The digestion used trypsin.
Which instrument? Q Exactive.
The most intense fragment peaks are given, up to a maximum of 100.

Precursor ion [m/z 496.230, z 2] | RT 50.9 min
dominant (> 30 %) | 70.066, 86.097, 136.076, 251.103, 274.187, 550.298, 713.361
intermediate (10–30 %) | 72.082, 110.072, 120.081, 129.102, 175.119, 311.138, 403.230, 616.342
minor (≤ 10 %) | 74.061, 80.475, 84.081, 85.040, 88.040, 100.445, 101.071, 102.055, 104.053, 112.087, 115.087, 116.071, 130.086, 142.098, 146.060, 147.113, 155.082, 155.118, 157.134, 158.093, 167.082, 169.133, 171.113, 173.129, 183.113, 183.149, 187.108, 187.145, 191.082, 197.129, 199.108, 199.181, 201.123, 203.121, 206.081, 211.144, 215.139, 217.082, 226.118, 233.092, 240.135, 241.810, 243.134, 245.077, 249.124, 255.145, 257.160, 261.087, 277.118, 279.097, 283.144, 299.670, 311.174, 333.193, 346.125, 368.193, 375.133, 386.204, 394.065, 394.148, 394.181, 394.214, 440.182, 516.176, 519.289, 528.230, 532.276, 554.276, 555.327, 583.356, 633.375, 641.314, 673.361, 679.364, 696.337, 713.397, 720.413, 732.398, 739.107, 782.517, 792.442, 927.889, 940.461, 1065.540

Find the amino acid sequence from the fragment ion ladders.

A precursor at m/z 496.230 with charge 2+ means a neutral mass of 990.445 Da.

For the y series, read from the C-terminus and start from water plus a proton (19.018):
y1 175.119: +156.101 = R
y2 274.187: +99.068 = V
y3 403.230: +129.043 = E
y4 550.298: +147.068 = F
y5 713.361: +163.063 = Y
Remainder from the last y ion to MH+: 278.09 = perhaps D + Y, or F + M, or M + M(+15.99) (order unknown)

Combined: (278.09 Da)YFEVR. These steps give only the mass of each gap.

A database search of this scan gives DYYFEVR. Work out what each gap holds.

278.09: DY, 278.090 by calculation
Calculated mass 990.445 Da; observed 990.445 Da.

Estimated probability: 0.99
Assignments:
- 175.119: y1
- 274.187: y2
- 403.230: y3
- 550.298: y4
- 713.361: y5
- 279.097: b2
- 158.093: y1-NH3
- 257.160: y2-NH3
- 386.204: y3-NH3
- 696.337: y5-NH3
- 261.087: b2-H2O
- 88.040: a1
- 251.103: a2
- 249.124: internal-FE-CO
- 277.118: internal-FE
- 283.144: internal-YF-CO
- 311.138: internal-YF
- 440.182: internal-YFE
- 72.082: imm V
- 102.055: imm E
- 112.087: imm R-NH3
- 120.081: imm F
- 136.076: imm Y